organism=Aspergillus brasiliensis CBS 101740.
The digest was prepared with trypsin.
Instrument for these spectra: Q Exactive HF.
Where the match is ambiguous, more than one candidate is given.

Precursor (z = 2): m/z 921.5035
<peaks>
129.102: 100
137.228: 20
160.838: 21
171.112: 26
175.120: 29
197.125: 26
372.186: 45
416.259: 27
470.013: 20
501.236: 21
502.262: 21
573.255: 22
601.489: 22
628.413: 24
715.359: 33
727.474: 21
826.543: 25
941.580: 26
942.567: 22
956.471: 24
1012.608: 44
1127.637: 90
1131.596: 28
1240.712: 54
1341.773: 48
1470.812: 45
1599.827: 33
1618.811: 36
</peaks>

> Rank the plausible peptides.
GGKEETLDADVVLVAIGR
P(correct): 99%
Other possibilities: -

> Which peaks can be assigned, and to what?
internal-VA 171.112 | y1 175.120 | b4 372.186 | y4 416.259 | b5 501.236 | y6 628.413 | b7 715.359 | y7 727.474 | y8 826.543 | y9 941.580 | y10 1012.608 | y11 1127.637 | y12 1240.712 | y13 1341.773 | y14 1470.812 | y15 1599.827

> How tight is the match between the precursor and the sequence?
By calculation the m/z is 921.5020, which means an error of +1.6 ppm.

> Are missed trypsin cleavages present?
1, C-terminal to K3.

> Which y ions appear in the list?
y1, y4, y6, y7, y8, y9, y10, y11, y12, y13, y14 and y15.

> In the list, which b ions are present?
b4, b5 and b7.